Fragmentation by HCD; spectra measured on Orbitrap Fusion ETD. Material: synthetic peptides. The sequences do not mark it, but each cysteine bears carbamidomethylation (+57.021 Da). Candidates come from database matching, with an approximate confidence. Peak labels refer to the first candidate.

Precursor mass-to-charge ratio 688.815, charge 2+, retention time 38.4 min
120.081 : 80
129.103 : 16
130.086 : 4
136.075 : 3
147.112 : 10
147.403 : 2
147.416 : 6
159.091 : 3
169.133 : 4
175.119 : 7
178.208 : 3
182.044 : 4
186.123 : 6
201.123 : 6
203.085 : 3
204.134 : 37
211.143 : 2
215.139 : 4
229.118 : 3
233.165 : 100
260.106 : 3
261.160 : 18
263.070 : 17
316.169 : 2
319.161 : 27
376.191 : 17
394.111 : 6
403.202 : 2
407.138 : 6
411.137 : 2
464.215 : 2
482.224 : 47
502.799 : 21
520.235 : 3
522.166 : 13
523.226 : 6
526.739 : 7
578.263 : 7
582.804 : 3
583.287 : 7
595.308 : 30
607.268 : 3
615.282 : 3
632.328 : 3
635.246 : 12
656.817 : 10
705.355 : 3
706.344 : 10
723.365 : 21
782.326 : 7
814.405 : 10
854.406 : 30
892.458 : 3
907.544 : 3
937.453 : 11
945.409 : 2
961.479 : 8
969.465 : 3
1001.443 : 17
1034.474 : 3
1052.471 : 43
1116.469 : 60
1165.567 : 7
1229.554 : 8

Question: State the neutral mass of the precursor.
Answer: Computed: 1375.615 Da. Method: (m/z − 1.00728) × 2.

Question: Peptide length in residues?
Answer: 11 residues.

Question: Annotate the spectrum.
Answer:
  147.112 y1 +K
  204.134 y2 +G
  319.161 y3 +D
  482.224 y4 +Y
  595.308 y5 +I
  723.365 y6 +Q
  854.406 y7 +M
  1001.443 y8 +M(+15.99)
  1116.469 y9 +D
  1229.554 y10 +L
  615.282 y10^2+
  261.160 b2 +FL
  523.226 b4 +DM(+15.99)
  782.326 b6 +MQ
  129.103 y1-H2O
  130.086 y1-NH3
  186.123 y2-H2O
  464.215 y4-H2O
  705.355 y6-H2O
  706.344 y6-NH3
  937.453 y8-CH4SO
  1052.471 y9-CH4SO
  1165.567 y10-CH4SO
  583.287 y10-CH4SO^2+
  233.165 a2
  656.817 prec-CH4SO^2+
  201.123 internal-LD-CO
  229.118 internal-LD
  260.106 internal-MQ
  263.070 internal-DM(+15.99)
  394.111 internal-DM(+15.99)M
  407.138 internal-M(+15.99)MQ
  520.235 internal-QIYD
  522.166 internal-DM(+15.99)MQ
  120.081 Imm-F
  136.075 Imm-Y

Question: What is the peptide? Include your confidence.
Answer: FLDM(+15.99)MQIYDGK [99%]